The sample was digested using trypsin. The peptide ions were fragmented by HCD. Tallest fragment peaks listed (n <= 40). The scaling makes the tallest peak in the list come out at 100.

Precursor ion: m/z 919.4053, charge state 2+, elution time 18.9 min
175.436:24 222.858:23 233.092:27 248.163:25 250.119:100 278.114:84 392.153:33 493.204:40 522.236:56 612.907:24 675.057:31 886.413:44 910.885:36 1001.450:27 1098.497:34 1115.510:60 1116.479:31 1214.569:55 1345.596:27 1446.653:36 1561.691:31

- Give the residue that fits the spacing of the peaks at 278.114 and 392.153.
  Gap: 114.039 | Match: asparagine (N) | Residue mass: 114.043

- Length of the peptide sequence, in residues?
  Residue count: 15.

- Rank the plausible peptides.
  1) NYNTMVNDHNINC(+57.02)TK (prob. 99%)

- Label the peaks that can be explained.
  248.163 y2+, 522.236 y4+, 886.413 y7+, 1001.450 y8+, 1115.510 y9+, 1214.569 y10+, 1345.596 y11+, 1446.653 y12+, 278.114 b2+, 392.153 b3+, 493.204 b4+, 250.119 a2+, 910.885 p-NH3++

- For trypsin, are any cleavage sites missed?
  Zero missed sites.

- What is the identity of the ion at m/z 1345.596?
  At m/z 1345.596: y11+, corresponding to the last 11 residues (MVNDHNINCTK), charge 1+.